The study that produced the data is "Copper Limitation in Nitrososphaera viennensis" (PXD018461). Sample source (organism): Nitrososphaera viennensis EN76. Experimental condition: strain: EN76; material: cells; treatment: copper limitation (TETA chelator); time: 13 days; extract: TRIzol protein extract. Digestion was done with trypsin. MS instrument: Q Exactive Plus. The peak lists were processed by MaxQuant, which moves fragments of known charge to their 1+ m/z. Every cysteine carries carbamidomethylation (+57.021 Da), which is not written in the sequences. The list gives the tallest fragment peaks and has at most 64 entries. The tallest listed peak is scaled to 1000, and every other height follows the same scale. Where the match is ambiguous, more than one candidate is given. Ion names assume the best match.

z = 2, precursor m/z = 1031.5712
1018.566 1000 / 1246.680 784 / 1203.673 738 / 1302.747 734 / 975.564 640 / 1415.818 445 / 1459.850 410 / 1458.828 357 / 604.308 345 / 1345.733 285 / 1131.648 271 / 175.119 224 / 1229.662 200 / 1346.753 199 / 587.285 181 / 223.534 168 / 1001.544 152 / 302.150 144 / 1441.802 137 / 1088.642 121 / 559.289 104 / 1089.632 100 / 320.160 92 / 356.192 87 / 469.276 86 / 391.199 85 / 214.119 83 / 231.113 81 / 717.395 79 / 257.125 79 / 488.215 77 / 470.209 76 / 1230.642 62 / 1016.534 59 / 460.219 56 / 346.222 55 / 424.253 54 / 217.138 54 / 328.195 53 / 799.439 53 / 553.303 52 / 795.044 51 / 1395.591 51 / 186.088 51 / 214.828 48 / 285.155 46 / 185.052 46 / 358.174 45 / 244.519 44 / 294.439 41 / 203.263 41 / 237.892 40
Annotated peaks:
y1: 175.119
y2: 346.222
y8: 1018.566
y9: 1131.648
y10: 1246.680
y11: 1345.733
y12: 1458.828
b3: 320.160
b4: 391.199
b6: 604.308
b7: 717.395
y8-NH3: 1001.544
y10-NH3: 1229.662
y12-NH3: 1441.802
b2-H2O: 231.113
b3-H2O: 302.150
b5-NH3: 488.215
b6-NH3: 587.285
b8-NH3: 799.439
internal AN: 186.088
internal NV: 214.119
internal AAN: 257.125
internal ANV: 285.155
internal AANV: 356.192
internal TAAN: 358.174
Top hit: FTAANVLVDLPFSEIVK[Carbamyl]R
Est. probability: 0.90
Also possible: none in contention
Formula: C95H152N24O27
Share of listed intensity explained: 52%
Bond coverage: 9 of 17
Protein's organism: Nitrososphaera viennensis
Precursor neutral mass: 2061.128 Da
Order taken from the database: F1-A3, N5-V6, P11-V16